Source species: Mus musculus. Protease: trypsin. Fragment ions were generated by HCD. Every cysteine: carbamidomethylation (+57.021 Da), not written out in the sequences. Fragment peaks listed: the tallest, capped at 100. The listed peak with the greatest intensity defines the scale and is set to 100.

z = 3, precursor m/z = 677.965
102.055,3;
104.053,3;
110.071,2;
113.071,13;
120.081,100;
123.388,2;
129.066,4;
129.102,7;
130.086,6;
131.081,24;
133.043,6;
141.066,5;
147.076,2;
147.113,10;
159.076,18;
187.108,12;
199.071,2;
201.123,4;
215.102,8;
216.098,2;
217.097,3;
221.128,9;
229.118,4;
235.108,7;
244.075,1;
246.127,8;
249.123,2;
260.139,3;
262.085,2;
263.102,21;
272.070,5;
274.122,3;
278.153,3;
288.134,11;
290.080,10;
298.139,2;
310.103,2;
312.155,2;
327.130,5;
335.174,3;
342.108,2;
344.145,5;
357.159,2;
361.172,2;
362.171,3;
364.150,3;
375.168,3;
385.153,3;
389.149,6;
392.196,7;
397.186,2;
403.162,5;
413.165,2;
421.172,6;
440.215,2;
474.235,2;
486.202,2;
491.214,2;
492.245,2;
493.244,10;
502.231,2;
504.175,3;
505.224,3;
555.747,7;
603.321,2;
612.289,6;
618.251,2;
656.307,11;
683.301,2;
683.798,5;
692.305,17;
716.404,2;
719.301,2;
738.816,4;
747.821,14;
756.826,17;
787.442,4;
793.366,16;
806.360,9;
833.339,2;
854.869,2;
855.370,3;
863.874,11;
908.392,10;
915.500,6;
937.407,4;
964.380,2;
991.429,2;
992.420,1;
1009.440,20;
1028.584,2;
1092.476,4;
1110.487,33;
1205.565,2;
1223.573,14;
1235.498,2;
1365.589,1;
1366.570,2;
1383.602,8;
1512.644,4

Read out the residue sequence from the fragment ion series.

For precursor m/z 677.965 and charge 3+: neutral mass 2030.873 Da.

y fragments, read from the C-terminus, starting with one water and one proton (19.018):
y1 147.113: +128.095 = K
y2 278.153: +131.040 = M
y3 335.174: +57.021 = G
y4 392.196: +57.022 = G
y5 493.244: +101.048 = T
y6 656.307: +163.063 = Y
y7 793.366: +137.059 = H
y8 908.392: +115.026 = D
y9 1009.440: +101.048 = T
y10 1110.487: +101.047 = T
y11 1223.573: +113.086 = L/I
y12 1383.602: +160.029 = C(+57.02)
y13 1512.644: +129.042 = E
Remaining mass between the last y ion and MH+: 519.24 = an open gap

Take a proton (1.007) as the start and read the b series from the N-terminus:
b2 159.076: +158.069 = a gap that may be A + S, or G + T (this step gives no order)
b4 421.172: +262.096 = a gap that may be D + F, or M + M (this step gives no order)

The complement of y 1512.644 lies 99.07 from b 421.172: V

Sequence with mass gaps: [158.069 Da][262.096 Da]VECLTTDHYTGGMK. L is written for L/I.

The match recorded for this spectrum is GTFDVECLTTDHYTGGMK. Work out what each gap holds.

158.069 = GT (calculated 158.069)
262.096 = FD (calculated 262.095)
Whole peptide: calculated 2030.871 Da, measured 2030.873.

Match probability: 99%
Assigned peaks:
| m/z | ion |
|---|---|
| 147.113 | y1 |
| 278.153 | y2 |
| 335.174 | y3 |
| 392.196 | y4 |
| 493.244 | y5 |
| 656.307 | y6 |
| 793.366 | y7 |
| 397.186 | y7 2+ |
| 908.392 | y8 |
| 1009.440 | y9 |
| 505.224 | y9 2+ |
| 1110.487 | y10 |
| 555.747 | y10 2+ |
| 1223.573 | y11 |
| 612.289 | y11 2+ |
| 1383.602 | y12 |
| 692.305 | y12 2+ |
| 1512.644 | y13 |
| 756.826 | y13 2+ |
| 806.360 | y14 2+ |
| 863.874 | y15 2+ |
| 937.407 | y16 2+ |
| 159.076 | b2 |
| 421.172 | b4 |
| 129.102 | y1-H2O |
| 130.086 | y1-NH3 |
| 375.168 | y4-NH3 |
| 991.429 | y9-H2O |
| 992.420 | y9-NH3 |
| 1092.476 | y10-H2O |
| 1205.565 | y11-H2O |
| 1365.589 | y12-H2O |
| 1366.570 | y12-NH3 |
| 683.301 | y12-H2O 2+ |
| 683.798 | y12-NH3 2+ |
| 747.821 | y13-H2O 2+ |
| 854.869 | y15-H2O 2+ |
| 141.066 | b2-H2O |
| 288.134 | b3-H2O |
| 403.162 | b4-H2O |
| 502.231 | b5-H2O |
| 131.081 | a2 |
| 187.108 | int(DV-CO) |
| 201.123 | int(VE-CO) |
| 215.102 | int(DV) |
| 216.098 | int(TGG) |
| 221.128 | int(TF-CO) |
| 229.118 | int(VE) |
| 235.108 | int(FD-CO) |
| 246.127 | int(CL-CO) |
| 249.123 | int(TF) |
| 262.085 | int(EC-CO) |
| 263.102 | int(FD) |
| 272.070 | int(EC-H2O) |
| 274.122 | int(CL) |
| 290.080 | int(EC) |
| 344.145 | int(DVE) |
| 362.171 | int(FDV) |
| 364.150 | int(TFD) |
| 389.149 | int(VEC) |
| 491.214 | int(FDVE) |
| 504.175 | int(DVEC) |
| 102.055 | imm(E) |
| 104.053 | imm(M) |
| 110.071 | imm(H) |
| 120.081 | imm(F) |
| 133.043 | imm(C(cam)) |
| 855.370 | y15-H2O 2+ 13C |